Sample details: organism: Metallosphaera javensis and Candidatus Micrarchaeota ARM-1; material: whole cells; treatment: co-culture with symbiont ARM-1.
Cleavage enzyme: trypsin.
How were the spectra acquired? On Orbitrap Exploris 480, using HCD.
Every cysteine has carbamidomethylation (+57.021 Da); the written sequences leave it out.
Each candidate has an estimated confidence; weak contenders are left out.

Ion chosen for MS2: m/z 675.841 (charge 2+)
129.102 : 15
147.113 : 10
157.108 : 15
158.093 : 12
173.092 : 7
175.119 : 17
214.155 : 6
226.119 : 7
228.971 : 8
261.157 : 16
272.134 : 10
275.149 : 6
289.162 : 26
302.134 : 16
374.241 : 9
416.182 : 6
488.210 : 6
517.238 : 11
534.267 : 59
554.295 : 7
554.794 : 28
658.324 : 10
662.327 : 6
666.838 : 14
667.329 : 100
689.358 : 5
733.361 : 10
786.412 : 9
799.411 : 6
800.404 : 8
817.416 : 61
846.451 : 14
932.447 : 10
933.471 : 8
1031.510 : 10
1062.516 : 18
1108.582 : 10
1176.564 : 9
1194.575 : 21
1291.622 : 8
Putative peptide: RYVDQAISEGGR
Posterior probability: 0.99
Modifications: none; Elemental formula: C56H91N19O20; Monoisotopic mass: 1349.6688 Da; Intensity explained: 70%; Backbone bonds with an ion: 10 of 11; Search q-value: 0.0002; Observed mass: 1349.667 Da
Peaks accounted for:
* 157.108 = y(1)-H2O
* 158.093 = y(1)-NH3
* 175.119 = y(1)
* 272.134 = y(3)-NH3
* 289.162 = y(3)
* 488.210 = y(5)-NH3
* 517.238 = b(4)-NH3
* 534.267 = b(4)
* 662.327 = b(5)
* 666.838 = p-H2O(2+)
* 667.329 = p-NH3(2+)
* 689.358 = y(7)
* 733.361 = b(6)
* 799.411 = y(8)-H2O
* 817.416 = y(8)
* 846.451 = b(7)
* 932.447 = y(9)
* 933.471 = b(8)
* 1031.510 = y(10)
* 1062.516 = b(9)
* 1176.564 = b(11)
* 1194.575 = y(11)